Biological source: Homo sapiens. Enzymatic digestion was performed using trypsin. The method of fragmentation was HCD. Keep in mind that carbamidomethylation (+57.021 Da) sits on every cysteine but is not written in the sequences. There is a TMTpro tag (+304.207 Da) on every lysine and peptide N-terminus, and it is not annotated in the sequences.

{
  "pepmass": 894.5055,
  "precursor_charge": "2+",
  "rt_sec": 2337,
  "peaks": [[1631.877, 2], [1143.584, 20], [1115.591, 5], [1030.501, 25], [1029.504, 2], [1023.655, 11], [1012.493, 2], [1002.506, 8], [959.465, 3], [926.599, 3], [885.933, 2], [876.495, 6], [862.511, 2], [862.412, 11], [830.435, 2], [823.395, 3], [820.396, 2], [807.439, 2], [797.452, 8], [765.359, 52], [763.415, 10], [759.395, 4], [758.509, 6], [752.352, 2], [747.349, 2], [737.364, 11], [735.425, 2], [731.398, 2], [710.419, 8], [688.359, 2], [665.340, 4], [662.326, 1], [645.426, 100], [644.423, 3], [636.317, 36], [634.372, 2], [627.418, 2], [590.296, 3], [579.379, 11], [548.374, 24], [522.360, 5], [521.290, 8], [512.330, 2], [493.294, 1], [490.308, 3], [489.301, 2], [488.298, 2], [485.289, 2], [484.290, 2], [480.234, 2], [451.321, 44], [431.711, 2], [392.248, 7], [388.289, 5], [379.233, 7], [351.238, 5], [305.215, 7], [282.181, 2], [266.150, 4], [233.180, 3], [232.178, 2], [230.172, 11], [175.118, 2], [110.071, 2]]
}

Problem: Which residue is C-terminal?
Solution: The residue is lysine (K).

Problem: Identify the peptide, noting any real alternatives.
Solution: SEDEPPALPPK
Conf.: 0.99

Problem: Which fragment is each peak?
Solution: 266.150: int. PPA, 282.181: int. PAL, 305.215: cleaved tag, 379.233: int. PPAL, 392.248: b1, 451.321: y1, 493.294: a2, 512.330: y7^2, 521.290: b2, 548.374: y2, 627.418: y3-18, 636.317: b3, 645.426: y3, 737.364: a4, 747.349: b4-18, 758.509: y4, 765.359: b4, 862.412: b5, 926.599: y6, 959.465: b6, 1002.506: a7, 1012.493: b7-18, 1023.655: y7, 1030.501: b7, 1115.591: a8, 1143.584: b8

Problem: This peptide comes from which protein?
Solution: Epidermal growth factor receptor substrate 15 (EPS15, P42566), residues 764 to 774.

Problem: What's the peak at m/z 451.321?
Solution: That's y1 at m/z 451.321, in other words the last residue (K), charge 1+.

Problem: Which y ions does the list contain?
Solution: y1, y2, y3, y4, y6 and y7.